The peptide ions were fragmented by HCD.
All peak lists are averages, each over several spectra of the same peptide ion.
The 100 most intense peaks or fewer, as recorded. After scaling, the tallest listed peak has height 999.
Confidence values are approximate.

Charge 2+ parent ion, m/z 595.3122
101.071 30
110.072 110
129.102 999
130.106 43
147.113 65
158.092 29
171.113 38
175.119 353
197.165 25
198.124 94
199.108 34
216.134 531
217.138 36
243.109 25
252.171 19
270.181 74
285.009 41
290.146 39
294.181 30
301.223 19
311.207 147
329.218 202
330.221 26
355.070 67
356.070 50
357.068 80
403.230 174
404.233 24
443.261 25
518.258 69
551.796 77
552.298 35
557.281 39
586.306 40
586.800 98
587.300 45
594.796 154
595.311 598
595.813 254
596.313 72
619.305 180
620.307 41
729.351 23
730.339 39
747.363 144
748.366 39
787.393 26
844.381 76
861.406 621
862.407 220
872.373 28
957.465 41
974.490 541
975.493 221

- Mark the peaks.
  - y7, 861.41
- parent^2, 595.31
- y8, 974.49
- b2, 216.13
- y1, 175.12
- parent^2 13C, 595.81
- y8 13C, 975.49
- y7 13C, 862.41
- b3, 329.22
- y5, 619.31
- y3, 403.23
- b3-H2O, 311.21
- y6, 747.36
- parent-NH3^2, 586.80
- b2-H2O, 198.12
- y9^2, 551.80
- y7-NH3, 844.38
- parent^2 13C2, 596.31
- y4, 518.26
- parent-NH3^2 13C, 587.30
- y8-NH3, 957.47
- y5 13C, 620.31
- parent-H2O^2, 586.31
- y6 13C, 748.37
- y2, 290.15
- y6-NH3, 730.34
- b2 13C, 217.14
- y9^2 13C, 552.30
- b2-NH3, 199.11
- imm Q, 101.07
- y1-NH3, 158.09
- b7, 787.39
- b3 13C, 330.22
- b4, 443.26
- NQ internal, 243.11
- y3 13C, 404.23
- y6-H2O, 729.35
- a3, 301.22

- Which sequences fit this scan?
  SKINQTDIDR
Reliability: almost certain

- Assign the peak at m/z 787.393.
  You are looking at b7 at m/z 787.393, which corresponds to the first 7 residues (SKINQTD), charge 1+.

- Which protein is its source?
  PTS system trehalose-specific EIIBC component (treB, P36672), residues 3 to 12.

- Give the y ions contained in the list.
  y1, y2, y3, y4, y5, y6, y7, y8 and y9.

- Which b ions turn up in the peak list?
  b2, b3, b4 and b7.